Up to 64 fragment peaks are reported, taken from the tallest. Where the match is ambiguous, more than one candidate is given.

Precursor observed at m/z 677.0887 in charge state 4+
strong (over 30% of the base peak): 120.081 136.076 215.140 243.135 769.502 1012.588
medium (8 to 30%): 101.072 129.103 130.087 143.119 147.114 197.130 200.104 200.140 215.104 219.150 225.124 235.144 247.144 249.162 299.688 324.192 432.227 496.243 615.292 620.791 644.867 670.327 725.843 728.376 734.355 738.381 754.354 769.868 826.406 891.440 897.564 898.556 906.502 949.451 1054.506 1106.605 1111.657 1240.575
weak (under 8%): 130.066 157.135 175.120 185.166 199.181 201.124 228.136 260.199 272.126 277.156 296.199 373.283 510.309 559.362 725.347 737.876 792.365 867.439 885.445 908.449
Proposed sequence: VYTHNLYYLAQVYQHLEM(ox)FEK
Chance of being right: 0.99
Molecular formula: C127H181N29O35S | Intensity explained: 38% | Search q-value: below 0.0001 | Protein's organism: Homo sapiens | Neutral mass: 2704.326 Da | Residues whose order the peaks leave open: V1-N5, Y13-Q14, H15-E20
Assigned peaks: {"101.072": "Q immonium", "120.081": "F immonium", "129.103": "y1-H2O+", "130.087": "y1-NH3+", "136.076": "Y immonium", "147.114": "y1+", "235.144": "a2+", "615.292": "b5+", "620.791": "y9++", "670.327": "y10++", "725.347": "y11-H2O++", "725.843": "y11-NH3++", "728.376": "b6+", "734.355": "y11++", "737.876": "y12-CH4SO++", "738.381": "y12-CH4SO++ M+1", "769.868": "y12++", "891.440": "b7+", "949.451": "y7+", "1054.506": "b8+", "1240.575": "y9+"}
Likely also present: ELVDGAPLWLLK/2 at m/z 677.40, with b2+ 243.135, y2+ 260.199, y3+ 373.283, y4+ 559.362, y6+ 769.502, y8+ 897.564, y9+ 1012.588, y10+ 1111.657

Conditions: Sample from Homo sapiens. Recorded for this sample: strain: U-2 OS; material: cells. Protease for the digest: trypsin. Instrument: Q Exactive HF (fragmentation by HCD).